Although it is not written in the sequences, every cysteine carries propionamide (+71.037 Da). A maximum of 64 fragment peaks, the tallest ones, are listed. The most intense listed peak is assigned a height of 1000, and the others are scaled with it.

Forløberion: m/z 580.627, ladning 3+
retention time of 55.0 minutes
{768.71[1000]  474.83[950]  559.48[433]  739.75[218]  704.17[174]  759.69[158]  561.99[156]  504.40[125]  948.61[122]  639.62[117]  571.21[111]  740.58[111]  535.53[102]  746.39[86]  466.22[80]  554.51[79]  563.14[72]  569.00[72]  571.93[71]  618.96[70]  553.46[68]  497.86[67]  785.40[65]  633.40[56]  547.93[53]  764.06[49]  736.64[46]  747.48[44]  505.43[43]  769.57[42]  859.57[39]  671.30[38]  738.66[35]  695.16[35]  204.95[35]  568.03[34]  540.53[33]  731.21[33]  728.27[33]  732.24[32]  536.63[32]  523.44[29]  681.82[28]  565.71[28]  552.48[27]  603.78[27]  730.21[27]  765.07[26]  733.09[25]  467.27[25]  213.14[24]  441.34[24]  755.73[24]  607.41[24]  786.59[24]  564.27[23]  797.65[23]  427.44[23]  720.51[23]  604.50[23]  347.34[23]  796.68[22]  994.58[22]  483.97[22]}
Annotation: 504.40 [y4]; 633.40 [y5]; 746.39 [y6]; 859.57 [y7]; 535.53 [y9 2+]; 639.62 [y11 2+]; 704.17 [y12 2+]; 768.71 [y13 2+]; 561.99 [y14 3+]; 671.30 [b6]; 441.34 [b8 2+]; 994.58 [b9]; 497.86 [b9 2+]; 554.51 [b10 2+]; 618.96 [b11 2+]; 797.65 [b14 2+]; 759.69 [y13-H2O 2+]; 505.43 [y4 isotope]; 747.48 [y6 isotope]
Top hit: GM[+15.9949]EEAHPILLEPIM[+15.9949]K
Match probability: 99%
Calculated monoisotopic mass: 1738.8634 Da | Protein: Elongation factor G (EF-G) (fusA1, Q18CA6) | Location: 540-554

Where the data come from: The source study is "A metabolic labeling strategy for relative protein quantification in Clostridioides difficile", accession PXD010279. Source species: Clostridioides difficile 630. Conditions of this sample: strain: 630Δerm; material: cells; extract: cytosolic protein fraction; medium: brain heart infusion (BHI) complex medium; time: late exponential phase; internal standard: 15N-labelled cells grown on 15N-CDCM. Enzyme used for proteolysis: trypsin. Instrument: LTQ Orbitrap Velos; fragmentation: CID. Fragment m/z values are accurate only to about 0.5.